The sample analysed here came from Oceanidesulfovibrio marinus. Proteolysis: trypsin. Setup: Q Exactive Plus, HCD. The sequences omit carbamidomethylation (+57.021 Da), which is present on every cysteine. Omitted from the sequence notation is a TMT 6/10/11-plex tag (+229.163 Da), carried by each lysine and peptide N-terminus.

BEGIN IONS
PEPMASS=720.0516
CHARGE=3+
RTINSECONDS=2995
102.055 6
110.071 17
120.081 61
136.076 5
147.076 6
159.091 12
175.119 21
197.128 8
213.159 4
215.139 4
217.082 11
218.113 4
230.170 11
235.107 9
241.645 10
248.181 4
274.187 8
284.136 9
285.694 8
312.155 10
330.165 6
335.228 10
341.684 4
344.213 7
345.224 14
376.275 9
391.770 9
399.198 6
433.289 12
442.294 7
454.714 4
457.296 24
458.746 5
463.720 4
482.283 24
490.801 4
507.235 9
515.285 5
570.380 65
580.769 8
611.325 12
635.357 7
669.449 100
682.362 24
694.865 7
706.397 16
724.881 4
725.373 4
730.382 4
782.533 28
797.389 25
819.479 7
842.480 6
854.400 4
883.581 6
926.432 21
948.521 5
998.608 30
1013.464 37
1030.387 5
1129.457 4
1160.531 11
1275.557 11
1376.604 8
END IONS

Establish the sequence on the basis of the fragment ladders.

A neutral mass of 2157.133 Da follows from the precursor at m/z 720.0516 with charge 3+.

y ions: C-terminus first, starting mass water plus a proton (19.018):
y1 175.119: +156.101 = R
y2 274.187: +99.068 = V
y3 345.224: +71.037 = A
y4 482.283: +137.059 = H
y5 611.325: +129.042 = E
y6 682.362: +71.037 = A
y7 797.389: +115.027 = D
y8 926.432: +129.043 = E
y9 1013.464: +87.032 = S
y10 1160.531: +147.067 = F
y11 1275.557: +115.026 = D
y12 1376.604: +101.047 = T
Going from the last y ion to the whole peptide (MH+): 781.54 = a gap of unknown composition

In the b series, reading runs from the N-terminus and begins at a proton (1.007):
b1 344.213: +343.206 = N with the terminal +229.16
b2 457.296: +113.083 = L/I
b3 570.380: +113.084 = L/I
b4 669.449: +99.069 = V
b5 782.533: +113.084 = L/I
b6 883.581: +101.048 = T
b7 998.608: +115.027 = D

Match = NLLVLTDFSEDAEHAVR, mass (calc.) = 2157.127 Da. Note that the steps do not separate L from I.

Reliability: very strong
Annotation: 102.055 -> immonium E; 110.071 -> immonium H; 120.081 -> immonium F; 175.119 -> y1; 197.128 -> int(LT-H2O); 213.159 -> int(LV); 215.139 -> int(LT); 217.082 -> int(TD); 230.170 -> cleaved tag; 235.107 -> int(FS); 241.645 -> y4 2+; 274.187 -> y2; 312.155 -> int(LTD-H2O); 330.165 -> int(LTD); 341.684 -> y6 2+; 344.213 -> b1; 345.224 -> y3; 399.198 -> y7 2+; 454.714 -> y8-H2O 2+; 457.296 -> b2; 463.720 -> y8 2+; 482.283 -> y4; 507.235 -> y9 2+; 570.380 -> b3; 580.769 -> y10 2+; 611.325 -> y5; 669.449 -> b4; 682.362 -> y6; 782.533 -> b5; 797.389 -> y7; 883.581 -> b6; 926.432 -> y8; 998.608 -> b7; 1013.464 -> y9; 1160.531 -> y10; 1275.557 -> y11; 1376.604 -> y12